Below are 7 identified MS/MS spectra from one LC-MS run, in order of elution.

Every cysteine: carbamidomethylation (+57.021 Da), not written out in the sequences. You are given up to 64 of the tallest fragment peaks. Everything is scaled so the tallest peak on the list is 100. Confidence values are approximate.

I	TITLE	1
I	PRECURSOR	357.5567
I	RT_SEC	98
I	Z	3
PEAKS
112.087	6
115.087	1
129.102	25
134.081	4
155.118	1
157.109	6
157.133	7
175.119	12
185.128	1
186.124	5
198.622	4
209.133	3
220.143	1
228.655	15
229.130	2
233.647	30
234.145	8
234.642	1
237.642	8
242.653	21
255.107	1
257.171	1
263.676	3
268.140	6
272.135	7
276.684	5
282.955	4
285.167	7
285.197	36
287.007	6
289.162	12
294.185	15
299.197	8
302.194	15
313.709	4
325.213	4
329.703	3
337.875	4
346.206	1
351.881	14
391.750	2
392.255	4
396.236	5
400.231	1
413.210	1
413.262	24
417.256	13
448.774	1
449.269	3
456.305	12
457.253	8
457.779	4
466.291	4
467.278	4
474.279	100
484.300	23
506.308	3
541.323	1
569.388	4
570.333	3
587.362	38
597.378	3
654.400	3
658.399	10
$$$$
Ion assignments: 175.119 [y1] | 289.162 [y2] | 417.256 [y3] | 209.133 [y3^2] | 474.279 [y4] | 237.642 [y4^2] | 587.362 [y5] | 294.185 [y5^2] | 658.399 [y6] | 329.703 [y6^2] | 457.779 [y8^2] | 285.167 [b2] | 413.262 [b3] | 484.300 [b4] | 242.653 [b4^2] | 597.378 [b5] | 299.197 [b5^2] | 654.400 [b6] | 391.750 [b7^2] | 448.774 [b8^2] | 157.109 [y1-H2O] | 272.135 [y2-NH3] | 400.231 [y3-NH3] | 457.253 [y4-NH3] | 229.130 [y4-NH3^2] | 570.333 [y5-NH3] | 449.269 [y8-NH3^2] | 268.140 [b2-NH3] | 134.081 [b2-H2O^2] | 396.236 [b3-NH3] | 198.622 [b3-NH3^2] | 466.291 [b4-H2O] | 233.647 [b4-H2O^2] | 257.171 [a2] | 456.305 [a4] | 569.388 [a5] | 351.881 [precursor-NH3^3] | 157.133 [AL-CO internal] | 185.128 [AL internal] | 186.124 [GK internal] | 112.087 [imm R-NH3]
Putative peptide: RQKALGKNR
Reliability: 99%
PTMs: none
Chemical formula: C44H83N19O12
Calculated mass: 1069.6469 Da
Mass error: +1.3 ppm
Backbone bonds with an ion: 8 of 8
Observed mass: 1069.648 Da

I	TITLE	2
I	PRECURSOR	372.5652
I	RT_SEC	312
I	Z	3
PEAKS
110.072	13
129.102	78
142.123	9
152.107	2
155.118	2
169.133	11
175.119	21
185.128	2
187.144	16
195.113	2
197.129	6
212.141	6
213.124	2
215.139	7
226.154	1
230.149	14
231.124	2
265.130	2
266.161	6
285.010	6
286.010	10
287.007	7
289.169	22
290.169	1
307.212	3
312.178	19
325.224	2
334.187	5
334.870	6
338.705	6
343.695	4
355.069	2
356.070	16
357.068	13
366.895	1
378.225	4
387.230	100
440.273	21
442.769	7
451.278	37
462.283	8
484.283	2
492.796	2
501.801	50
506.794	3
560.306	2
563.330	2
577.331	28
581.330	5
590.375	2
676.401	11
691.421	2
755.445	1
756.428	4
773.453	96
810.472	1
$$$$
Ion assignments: 175.119 [y1] | 312.178 [y2] | 440.273 [y3] | 577.331 [y4] | 289.169 [y4^2] | 773.453 [y6] | 387.230 [y6^2] | 451.278 [y7^2] | 501.801 [y8^2] | 334.870 [y8^3] | 215.139 [b2] | 560.306 [y4-NH3] | 756.428 [y6-NH3] | 442.769 [y7-NH3^2] | 492.796 [y8-H2O^2] | 197.129 [b2-H2O] | 325.224 [b3-H2O] | 462.283 [b8-H2O^2] | 187.144 [a2] | 212.141 [TK-H2O internal] | 226.154 [KP internal] | 230.149 [TK internal] | 266.161 [HK internal] | 334.187 [PVH internal] | 110.072 [imm H]
Putative peptide: ITKPVHKHR
Reliability: 99%
PTMs: none
Chemical formula: C50H86N18O11
Calculated mass: 1114.6723 Da
Mass error: +1.3 ppm
Backbone bonds with an ion: 7 of 8
Observed mass: 1114.674 Da

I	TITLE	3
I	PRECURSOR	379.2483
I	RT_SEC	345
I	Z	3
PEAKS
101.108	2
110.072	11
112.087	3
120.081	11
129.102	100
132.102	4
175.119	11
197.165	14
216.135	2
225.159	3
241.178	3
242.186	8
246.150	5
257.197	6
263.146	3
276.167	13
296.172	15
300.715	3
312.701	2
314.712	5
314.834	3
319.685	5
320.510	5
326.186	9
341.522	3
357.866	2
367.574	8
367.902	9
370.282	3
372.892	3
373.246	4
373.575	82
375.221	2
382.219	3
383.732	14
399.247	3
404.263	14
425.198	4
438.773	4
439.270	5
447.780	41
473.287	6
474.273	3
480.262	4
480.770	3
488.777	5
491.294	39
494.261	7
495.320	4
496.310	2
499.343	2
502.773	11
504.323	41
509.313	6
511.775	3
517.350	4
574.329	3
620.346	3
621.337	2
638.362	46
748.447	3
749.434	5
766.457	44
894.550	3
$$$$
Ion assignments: 175.119 [y1] | 276.167 [y2] | 404.263 [y3] | 491.294 [y4] | 246.150 [y4^2] | 638.362 [y5] | 319.685 [y5^2] | 766.457 [y6] | 383.732 [y6^2] | 894.550 [y7] | 447.780 [y7^2] | 504.323 [y8^2] | 242.186 [b2] | 370.282 [b3] | 473.287 [y4-H2O] | 620.346 [y5-H2O] | 621.337 [y5-NH3] | 748.447 [y6-H2O] | 749.434 [y6-NH3] | 375.221 [y6-NH3^2] | 438.773 [y7-H2O^2] | 439.270 [y7-NH3^2] | 495.320 [y8-H2O^2] | 225.159 [b2-NH3] | 241.178 [b4-NH3^2] | 314.712 [b5-NH3^2] | 101.108 [a1] | 373.246 [precursor-H2O^3] | 373.575 [precursor-NH3^3] | 216.135 [SK internal] | 257.197 [KK internal] | 517.350 [IKKF internal] | 112.087 [imm R-NH3] | 120.081 [imm F]
Putative peptide: KIKKFSKTR
Reliability: 99%
PTMs: none
Chemical formula: C52H94N16O12
Calculated mass: 1134.7237 Da
Mass error: -0.6 ppm
Backbone bonds with an ion: 8 of 8
Observed mass: 1134.723 Da

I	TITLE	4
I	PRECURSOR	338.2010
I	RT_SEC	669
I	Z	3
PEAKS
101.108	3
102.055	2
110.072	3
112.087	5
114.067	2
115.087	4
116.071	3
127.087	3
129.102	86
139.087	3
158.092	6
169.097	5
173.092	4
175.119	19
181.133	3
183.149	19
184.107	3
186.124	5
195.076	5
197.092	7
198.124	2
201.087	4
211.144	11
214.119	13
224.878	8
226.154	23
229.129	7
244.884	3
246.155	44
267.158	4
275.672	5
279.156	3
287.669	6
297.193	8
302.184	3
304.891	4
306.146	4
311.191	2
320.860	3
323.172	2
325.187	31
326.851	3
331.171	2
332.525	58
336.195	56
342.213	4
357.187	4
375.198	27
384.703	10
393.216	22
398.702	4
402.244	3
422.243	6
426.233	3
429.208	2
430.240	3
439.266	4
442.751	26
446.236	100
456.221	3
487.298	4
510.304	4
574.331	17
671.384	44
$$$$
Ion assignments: 175.119 [y1] | 246.155 [y2] | 375.198 [y3] | 446.236 [y4] | 574.331 [y5] | 287.669 [y5^2] | 671.384 [y6] | 336.195 [y6^2] | 393.216 [y7^2] | 442.751 [y8^2] | 342.213 [b3] | 439.266 [b4] | 158.092 [y1-NH3] | 229.129 [y2-NH3] | 357.187 [y3-H2O] | 429.208 [y4-NH3] | 279.156 [y5-NH3^2] | 384.703 [y7-NH3^2] | 211.144 [b2-NH3] | 325.187 [b3-NH3] | 422.243 [b4-NH3] | 275.672 [b5-NH3^2] | 311.191 [b6-NH3^2] | 101.108 [a1] | 332.525 [precursor-NH3^3] | 173.092 [AE-CO internal] | 186.124 [VN-CO internal] | 201.087 [AE internal] | 214.119 [VN internal] | 226.154 [PK internal] | 297.193 [PKA internal] | 426.233 [PKAE internal] | 102.055 [imm E] | 112.087 [imm R-NH3]
Putative peptide: KVNPKAEAR
Reliability: 99%
PTMs: none
Chemical formula: C43H77N15O13
Calculated mass: 1011.5825 Da
Mass error: -1.3 ppm
Backbone bonds with an ion: 8 of 8
Observed mass: 1011.581 Da

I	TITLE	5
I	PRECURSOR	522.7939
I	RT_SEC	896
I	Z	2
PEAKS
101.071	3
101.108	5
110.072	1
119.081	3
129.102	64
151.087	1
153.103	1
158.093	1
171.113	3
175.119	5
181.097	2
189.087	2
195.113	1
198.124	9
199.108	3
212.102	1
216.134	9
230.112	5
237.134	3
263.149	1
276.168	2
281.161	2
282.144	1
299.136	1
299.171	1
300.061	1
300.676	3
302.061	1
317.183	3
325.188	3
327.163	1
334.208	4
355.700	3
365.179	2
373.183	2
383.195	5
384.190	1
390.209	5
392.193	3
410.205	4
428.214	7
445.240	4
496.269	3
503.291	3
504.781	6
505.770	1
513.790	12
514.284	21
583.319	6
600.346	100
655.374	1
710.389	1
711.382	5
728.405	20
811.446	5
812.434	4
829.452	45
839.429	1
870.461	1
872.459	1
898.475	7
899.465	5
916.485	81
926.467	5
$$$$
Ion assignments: 175.119 [y1] | 276.168 [y2] | 390.209 [y3] | 503.291 [y4] | 600.346 [y5] | 300.676 [y5^2] | 728.405 [y6] | 829.452 [y7] | 916.485 [y8] | 216.134 [b2] | 317.183 [b3] | 445.240 [b4] | 655.374 [b6] | 870.461 [b8] | 158.093 [y1-NH3] | 373.183 [y3-NH3] | 583.319 [y5-NH3] | 710.389 [y6-H2O] | 711.382 [y6-NH3] | 355.700 [y6-H2O^2] | 811.446 [y7-H2O] | 898.475 [y8-H2O] | 899.465 [y8-NH3] | 198.124 [b2-H2O] | 199.108 [b2-NH3] | 299.171 [b3-H2O] | 428.214 [b4-NH3] | 101.108 [a1] | 513.790 [precursor-H2O^2] | 514.284 [precursor-NH3^2] | 189.087 [ST internal] | 212.102 [TQ-H2O internal] | 230.112 [TQ internal] | 325.188 [PLN internal] | 327.163 [TQP internal] | 101.071 [imm Q]
Putative peptide: KSTQPLNTR
Reliability: 99%
PTMs: none
Chemical formula: C43H77N15O15
Calculated mass: 1043.5724 Da
Mass error: +0.9 ppm
Backbone bonds with an ion: 8 of 8
Observed mass: 1043.573 Da

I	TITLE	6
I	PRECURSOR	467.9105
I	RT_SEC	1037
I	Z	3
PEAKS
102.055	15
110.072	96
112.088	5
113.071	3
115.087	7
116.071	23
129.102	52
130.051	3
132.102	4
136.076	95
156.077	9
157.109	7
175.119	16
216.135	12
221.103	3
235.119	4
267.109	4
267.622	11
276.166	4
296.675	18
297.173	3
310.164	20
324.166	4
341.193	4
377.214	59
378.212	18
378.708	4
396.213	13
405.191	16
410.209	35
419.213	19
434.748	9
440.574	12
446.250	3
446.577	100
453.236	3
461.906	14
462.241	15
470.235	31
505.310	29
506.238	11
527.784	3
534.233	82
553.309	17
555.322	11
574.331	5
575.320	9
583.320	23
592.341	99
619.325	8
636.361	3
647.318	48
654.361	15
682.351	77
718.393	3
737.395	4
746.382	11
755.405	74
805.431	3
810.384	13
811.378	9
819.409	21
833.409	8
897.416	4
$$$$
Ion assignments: 175.119 [y1] | 276.166 [y2] | 377.214 [y3] | 505.310 [y4] | 592.341 [y5] | 296.675 [y5^2] | 755.405 [y6] | 434.748 [y7^2] | 405.191 [b3] | 534.233 [b4] | 267.622 [b4^2] | 647.318 [b5] | 324.166 [b5^2] | 810.384 [b6] | 897.416 [b7] | 157.109 [y1-H2O] | 574.331 [y5-H2O] | 575.320 [y5-NH3] | 737.395 [y6-H2O] | 341.193 [b3-CH4SO] | 470.235 [b4-CH4SO] | 583.320 [b5-CH4SO] | 746.382 [b6-CH4SO] | 506.238 [a4] | 619.325 [a5] | 446.577 [precursor-CH4SO^3] | 461.906 [precursor-H2O^3] | 216.135 [SK internal] | 102.055 [imm E] | 112.088 [imm R-NH3] | 136.076 [imm Y] | 462.241 [precursor-H2O^3 13C]
Putative peptide: RTM[Oxidation]EIYSKTTR
Reliability: 99%
PTMs: oxidation on M3
Chemical formula: C58H100N18O20S
Calculated mass: 1400.7082 Da
Mass error: +1.0 ppm
Backbone bonds with an ion: 8 of 10
Observed mass: 1400.710 Da

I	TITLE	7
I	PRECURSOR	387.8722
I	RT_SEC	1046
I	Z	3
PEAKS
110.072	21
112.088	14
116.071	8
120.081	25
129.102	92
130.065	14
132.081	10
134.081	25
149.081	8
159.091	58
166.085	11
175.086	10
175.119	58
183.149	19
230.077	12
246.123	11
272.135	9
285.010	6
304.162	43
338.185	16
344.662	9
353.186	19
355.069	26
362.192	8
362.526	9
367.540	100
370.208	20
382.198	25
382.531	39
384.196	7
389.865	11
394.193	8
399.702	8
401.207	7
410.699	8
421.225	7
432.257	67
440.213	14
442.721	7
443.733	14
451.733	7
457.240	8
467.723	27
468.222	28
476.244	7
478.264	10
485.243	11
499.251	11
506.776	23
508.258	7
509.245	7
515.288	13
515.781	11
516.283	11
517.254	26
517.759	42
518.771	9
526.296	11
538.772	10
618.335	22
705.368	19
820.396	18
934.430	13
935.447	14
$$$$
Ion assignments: 175.119 [y1] | 304.162 [y2] | 432.257 [y3] | 618.335 [y4] | 705.368 [y5] | 353.186 [y5^2] | 820.396 [y6] | 410.699 [y6^2] | 934.430 [y7] | 467.723 [y7^2] | 517.254 [y8^2] | 457.240 [b4] | 508.258 [y8-H2O^2] | 440.213 [b4-NH3] | 485.243 [b8-H2O^2] | 382.198 [precursor-NH3^3] | 112.088 [imm R-NH3] | 159.091 [imm W] | 468.222 [y7^2 13C]
Putative peptide: KVNDSWKER
Reliability: 99%
PTMs: none
Chemical formula: C50H80N16O16
Calculated mass: 1160.5938 Da
Mass error: +0.8 ppm
Backbone bonds with an ion: 8 of 8
Observed mass: 1160.595 Da

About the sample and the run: The sample originates from Homo sapiens. The sample: strain: HCC1143; material: cells; extract: HLA class I bound peptides (immunoprecipitation); method: Q Exactive. Precursor fragmentation: HCD.